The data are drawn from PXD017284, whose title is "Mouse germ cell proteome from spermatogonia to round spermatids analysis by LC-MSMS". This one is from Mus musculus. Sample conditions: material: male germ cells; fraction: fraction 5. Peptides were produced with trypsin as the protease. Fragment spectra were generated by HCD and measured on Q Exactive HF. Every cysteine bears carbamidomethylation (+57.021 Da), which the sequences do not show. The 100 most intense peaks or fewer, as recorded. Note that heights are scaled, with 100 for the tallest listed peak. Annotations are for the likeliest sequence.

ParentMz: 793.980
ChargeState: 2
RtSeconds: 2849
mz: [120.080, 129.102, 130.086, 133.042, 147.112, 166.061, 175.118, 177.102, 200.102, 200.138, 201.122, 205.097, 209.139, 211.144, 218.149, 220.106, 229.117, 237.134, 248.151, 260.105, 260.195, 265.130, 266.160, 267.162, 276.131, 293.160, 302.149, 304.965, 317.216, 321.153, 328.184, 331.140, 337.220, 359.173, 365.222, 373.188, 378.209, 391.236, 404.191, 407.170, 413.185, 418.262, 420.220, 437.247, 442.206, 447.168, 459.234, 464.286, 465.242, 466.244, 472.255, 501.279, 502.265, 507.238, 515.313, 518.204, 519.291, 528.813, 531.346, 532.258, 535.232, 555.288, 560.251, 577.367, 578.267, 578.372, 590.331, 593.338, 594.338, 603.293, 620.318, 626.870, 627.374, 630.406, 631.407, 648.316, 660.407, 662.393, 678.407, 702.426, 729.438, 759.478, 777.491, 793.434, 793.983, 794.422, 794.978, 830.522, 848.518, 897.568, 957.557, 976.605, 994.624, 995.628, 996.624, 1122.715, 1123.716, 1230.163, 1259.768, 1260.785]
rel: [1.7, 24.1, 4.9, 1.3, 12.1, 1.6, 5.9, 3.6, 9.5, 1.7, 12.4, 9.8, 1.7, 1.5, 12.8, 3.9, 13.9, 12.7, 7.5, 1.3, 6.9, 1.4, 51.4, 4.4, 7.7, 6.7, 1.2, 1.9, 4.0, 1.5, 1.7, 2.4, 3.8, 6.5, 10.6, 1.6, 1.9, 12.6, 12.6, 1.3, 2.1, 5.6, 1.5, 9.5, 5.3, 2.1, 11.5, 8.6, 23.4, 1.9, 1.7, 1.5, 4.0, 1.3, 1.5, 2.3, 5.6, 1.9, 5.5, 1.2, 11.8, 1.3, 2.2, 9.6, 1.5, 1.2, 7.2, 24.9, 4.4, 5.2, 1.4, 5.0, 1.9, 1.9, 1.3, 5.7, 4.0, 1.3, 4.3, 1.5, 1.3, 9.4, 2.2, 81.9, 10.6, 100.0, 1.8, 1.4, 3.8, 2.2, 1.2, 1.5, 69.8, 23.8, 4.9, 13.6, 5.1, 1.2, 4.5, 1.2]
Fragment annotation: 147.11 y1, 218.15 y2, 317.22 y3, 418.26 y4, 531.35 y5, 630.41 y6, 897.57 y9, 994.62 y10, 1122.72 y11, 1259.77 y12, 229.12 b2, 328.18 b3, 465.24 b4, 593.34 b5, 957.56 b9, 528.81 b10++, 129.10 y1-H2O, 130.09 y1-NH3, 200.14 y2-H2O, 976.61 y10-H2O, 626.87 b12-H2O++, 201.12 a2, 437.25 a4, 793.98 p++, 464.29 internal PGPIV, 577.37 internal PGPIVL, 466.24 b4 M+1, 578.37 internal PGPIVL M+1, 594.34 b5 M+1, 627.37 b12-H2O++ M+1, 631.41 y6 M+1, 995.63 y10 M+1, 996.62 y10 M+2, 1123.72 y11 M+1
Possible peptides: {"DIVHKPGPIVLTVAK": "secure"}
PTMs: none
Elemental formula: C74H127N19O19
Explained intensity: 40%
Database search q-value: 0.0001
Organism: Mus musculus
Measured neutral mass: 1585.945 Da
Order not fixed by the main ion series: D1-I2, G7-I9